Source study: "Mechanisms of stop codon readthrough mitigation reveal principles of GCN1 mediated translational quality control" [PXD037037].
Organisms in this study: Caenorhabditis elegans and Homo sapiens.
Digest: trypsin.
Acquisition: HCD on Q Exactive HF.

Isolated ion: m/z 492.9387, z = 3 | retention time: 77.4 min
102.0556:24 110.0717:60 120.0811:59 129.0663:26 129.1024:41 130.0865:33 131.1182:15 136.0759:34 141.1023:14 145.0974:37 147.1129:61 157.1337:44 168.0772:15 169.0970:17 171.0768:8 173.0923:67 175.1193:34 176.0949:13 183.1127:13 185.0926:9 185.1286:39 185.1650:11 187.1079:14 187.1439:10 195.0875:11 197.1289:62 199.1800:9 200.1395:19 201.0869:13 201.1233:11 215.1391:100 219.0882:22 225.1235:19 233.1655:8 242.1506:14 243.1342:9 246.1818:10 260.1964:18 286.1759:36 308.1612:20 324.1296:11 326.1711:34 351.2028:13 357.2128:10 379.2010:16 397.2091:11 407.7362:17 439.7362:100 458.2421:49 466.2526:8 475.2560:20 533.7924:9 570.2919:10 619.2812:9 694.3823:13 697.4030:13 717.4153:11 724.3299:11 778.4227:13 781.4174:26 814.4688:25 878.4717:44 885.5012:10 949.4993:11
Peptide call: EITALAPSTM(ox)K(cm)IK 75%
Measured neutral mass: 1475.794 Da
Annotation:
147.1129: y1
260.1964: y2
694.3823: y5
781.4174: y6
878.4717: y7
439.7362: y7++
949.4993: y8
475.2560: y8++
243.1342: b2
129.1024: y1-H2O
130.0865: y1-NH3
717.4153: y6-CH4SO
814.4688: y7-CH4SO
407.7362: y7-CH4SO++
885.5012: y8-CH4SO
466.2526: y8-H2O++
225.1235: b2-H2O
326.1711: b3-H2O
397.2091: b4-H2O
102.0556: a1
215.1391: a2
286.1759: int ITA
357.2128: int TALA